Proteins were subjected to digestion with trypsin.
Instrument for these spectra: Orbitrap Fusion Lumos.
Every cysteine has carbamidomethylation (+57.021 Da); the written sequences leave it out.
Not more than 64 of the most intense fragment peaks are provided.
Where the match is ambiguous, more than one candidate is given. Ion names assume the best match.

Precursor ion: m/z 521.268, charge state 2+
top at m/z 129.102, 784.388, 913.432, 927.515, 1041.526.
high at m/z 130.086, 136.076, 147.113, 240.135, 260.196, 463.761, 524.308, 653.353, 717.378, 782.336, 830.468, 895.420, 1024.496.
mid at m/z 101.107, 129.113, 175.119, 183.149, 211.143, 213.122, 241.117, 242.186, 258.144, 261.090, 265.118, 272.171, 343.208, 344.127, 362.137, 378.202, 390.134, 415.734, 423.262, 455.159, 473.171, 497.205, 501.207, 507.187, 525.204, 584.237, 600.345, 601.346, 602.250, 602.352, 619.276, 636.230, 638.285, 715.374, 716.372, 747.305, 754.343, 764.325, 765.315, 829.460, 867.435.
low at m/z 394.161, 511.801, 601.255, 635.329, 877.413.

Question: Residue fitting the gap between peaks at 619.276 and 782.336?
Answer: The residue mass of tyrosine (Y) is 163.063, which matches the gap of 163.060.

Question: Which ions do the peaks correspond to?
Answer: 101.107 (a1), 129.102 (y1-H2O), 130.086 (y1-NH3), 136.076 (immonium Y), 147.113 (y1), 240.135 (b2-H2O), 241.117 (b2-NH3), 242.186 (y2-H2O), 258.144 (b2), 260.196 (y2), 261.090 (int(EM)), 265.118 (int(TY)), 344.127 (int(MET-H2O)), 362.137 (int(MET)), 378.202 (int(TYL)), 390.134 (int(EME)), 394.161 (int(ETY)), 423.262 (y3), 501.207 (b4-NH3), 524.308 (y4), 525.204 (int(METY)), 602.250 (b5-NH3), 619.276 (b5), 653.353 (y5), 754.343 (a6), 764.325 (b6-H2O), 765.315 (b6-NH3), 782.336 (b6), 784.388 (y6), 877.413 (b7-H2O), 895.420 (b7), 913.432 (y7), 1041.526 (precursor)

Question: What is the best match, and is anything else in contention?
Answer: KEMETYLK
ID confidence: firm

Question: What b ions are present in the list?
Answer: b2, b5, b6 and b7.

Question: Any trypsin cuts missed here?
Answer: 1, namely after K1.

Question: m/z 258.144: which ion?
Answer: m/z 258.144 is assigned as b2, that is, the first 2 residues (KE), charge 1+.